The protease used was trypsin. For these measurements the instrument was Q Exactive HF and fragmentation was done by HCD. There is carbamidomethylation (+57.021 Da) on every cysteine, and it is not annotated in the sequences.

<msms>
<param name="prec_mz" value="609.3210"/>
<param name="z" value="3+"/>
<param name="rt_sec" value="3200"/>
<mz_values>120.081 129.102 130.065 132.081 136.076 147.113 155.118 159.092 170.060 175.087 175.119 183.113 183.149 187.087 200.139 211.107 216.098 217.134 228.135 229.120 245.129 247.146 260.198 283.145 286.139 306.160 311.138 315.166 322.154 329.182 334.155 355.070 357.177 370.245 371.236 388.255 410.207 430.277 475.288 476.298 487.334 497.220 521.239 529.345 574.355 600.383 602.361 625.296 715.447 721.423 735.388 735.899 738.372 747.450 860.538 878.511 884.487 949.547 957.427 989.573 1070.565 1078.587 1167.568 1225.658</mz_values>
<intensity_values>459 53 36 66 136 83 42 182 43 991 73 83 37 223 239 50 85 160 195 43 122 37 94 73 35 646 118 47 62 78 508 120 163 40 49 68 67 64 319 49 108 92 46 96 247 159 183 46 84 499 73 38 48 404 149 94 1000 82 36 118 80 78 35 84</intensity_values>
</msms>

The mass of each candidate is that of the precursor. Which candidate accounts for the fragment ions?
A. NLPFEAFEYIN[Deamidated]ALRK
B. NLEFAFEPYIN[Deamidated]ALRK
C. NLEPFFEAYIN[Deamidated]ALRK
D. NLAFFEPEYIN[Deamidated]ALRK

Answer: C
Totals of matched b and y ions: 7 for A, 8 for B, 11 for C and 6 for D.

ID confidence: confident, 99%
Matched peaks:
120.08  imm(F)
200.14  a2
228.14  b2
602.36  y5
357.18  b3
136.08  imm(Y)
487.33  y4
878.51  y7
1225.66  y10
715.45  y6
147.11  y1
949.55  y8
329.18  a3
1078.59  y9
735.39  y12++
129.10  y1-H2O
211.11  b2-NH3
521.24  EPFF internal